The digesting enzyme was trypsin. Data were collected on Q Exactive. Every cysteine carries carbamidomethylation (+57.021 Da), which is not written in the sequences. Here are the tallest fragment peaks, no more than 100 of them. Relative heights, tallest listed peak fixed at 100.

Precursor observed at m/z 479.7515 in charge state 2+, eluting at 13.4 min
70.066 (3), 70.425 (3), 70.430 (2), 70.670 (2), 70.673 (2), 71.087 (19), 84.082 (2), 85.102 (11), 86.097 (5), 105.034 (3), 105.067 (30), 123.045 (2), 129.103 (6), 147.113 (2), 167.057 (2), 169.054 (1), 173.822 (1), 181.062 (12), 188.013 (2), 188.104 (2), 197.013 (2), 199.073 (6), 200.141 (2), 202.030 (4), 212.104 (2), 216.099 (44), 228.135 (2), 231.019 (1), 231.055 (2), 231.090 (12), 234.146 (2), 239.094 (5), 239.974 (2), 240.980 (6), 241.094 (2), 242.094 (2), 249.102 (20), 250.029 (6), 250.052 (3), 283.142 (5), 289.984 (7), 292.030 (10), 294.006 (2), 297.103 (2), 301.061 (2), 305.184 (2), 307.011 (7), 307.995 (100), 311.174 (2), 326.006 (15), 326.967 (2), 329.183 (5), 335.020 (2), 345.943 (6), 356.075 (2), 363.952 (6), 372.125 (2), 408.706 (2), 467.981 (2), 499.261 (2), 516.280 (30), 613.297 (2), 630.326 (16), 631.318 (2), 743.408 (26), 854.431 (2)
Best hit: SQLNPNASK, 0.99
PTMs: none; Formula: C39H67N13O15; Calculated monoisotopic mass: 957.4880 Da; Mass error: +0.5 ppm; Intensity explained: 32%; Bonds covered: 6 of 8; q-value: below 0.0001; Stretches of unproven order: S1-Q2, P5-N6
Peak annotations: y1 at 147.113 | y2 at 234.146 | y3 at 305.184 | y5 at 516.280 | y6 at 630.326 | y7 at 743.408 | b2 at 216.099 | b3 at 329.183 | y1-H2O at 129.103 | y6-NH3 at 613.297 | b2-NH3 at 199.073 | b3-H2O at 311.174 | a2 at 188.104 | internal PNA at 283.142 | imm P at 70.066 | imm K-NH3 at 84.082 | imm L/I at 86.097